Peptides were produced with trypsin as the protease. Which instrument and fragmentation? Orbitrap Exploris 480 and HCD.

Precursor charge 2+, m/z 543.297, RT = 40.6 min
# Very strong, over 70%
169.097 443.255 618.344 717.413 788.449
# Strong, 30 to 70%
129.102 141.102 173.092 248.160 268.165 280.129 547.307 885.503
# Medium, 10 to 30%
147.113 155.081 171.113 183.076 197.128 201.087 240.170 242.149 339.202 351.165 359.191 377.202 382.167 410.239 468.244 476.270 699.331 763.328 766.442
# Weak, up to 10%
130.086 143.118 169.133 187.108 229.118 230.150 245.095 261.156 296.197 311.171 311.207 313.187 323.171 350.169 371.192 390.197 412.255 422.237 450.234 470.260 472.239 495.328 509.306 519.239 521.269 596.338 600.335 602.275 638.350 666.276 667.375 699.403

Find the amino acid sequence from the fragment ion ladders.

In neutral form, the 2+ precursor at m/z 543.297 has a mass of 1084.579 Da.

y ladder from the C-terminus, baseline water + proton = 19.018:
y1 147.113: +128.095 = K
y2 248.160: +101.047 = T
y3 377.202: +129.042 = E
y4 476.270: +99.068 = V
y5 547.307: +71.037 = A
y6 618.344: +71.037 = A
y7 717.413: +99.069 = V
y8 788.449: +71.036 = A
y9 885.503: +97.054 = P
Difference between MH+ and the last y ion: 200.08 = a mass that would fit A + E

Here is the b series, read from the N-terminus and starting from a proton (1.007):
b2 201.087: +200.080 = a mass that would fit A + E
b ion 468.244: +267.157 = a gap, not read here

Result: <gap 200.080>PAVAAVETK, incomplete where a mass is shown.

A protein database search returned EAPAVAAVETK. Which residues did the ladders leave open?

EA weighs 200.080, for the gap of 200.080.
The whole peptide comes to 1084.576 Da, against 1084.579 measured.

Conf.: 0.99
Assigned peaks: 147.11: y1 | 248.16: y2 | 377.20: y3 | 476.27: y4 | 547.31: y5 | 618.34: y6 | 717.41: y7 | 788.45: y8 | 885.50: y9 | 443.26: y9²⁺ | 201.09: b2 | 468.24: b5 | 129.10: y1-H2O | 130.09: y1-NH3 | 230.15: y2-H2O | 359.19: y3-H2O | 600.34: y6-H2O | 699.40: y7-H2O | 470.26: y10-NH3²⁺ | 183.08: b2-H2O | 280.13: b3-H2O | 351.17: b4-H2O | 450.23: b5-H2O | 521.27: b6-H2O | 173.09: a2 | 141.10: internal AP-CO | 169.10: internal AP | 229.12: internal VE | 242.15: internal AVA | 268.17: internal PAV | 313.19: internal AVAA | 339.20: internal APAV | 371.19: internal AAVE | 410.24: internal PAVAA | 509.31: internal PAVAAV
Likely also present: VAKPVVGDVPM[Oxidation]EEGGK (3+), giving 171.11: b2 | 261.16: y3 | 390.20: y4 | 495.33: b5 | 519.24: y5 | 666.28: y6 | 763.33: y7 | 766.44: b8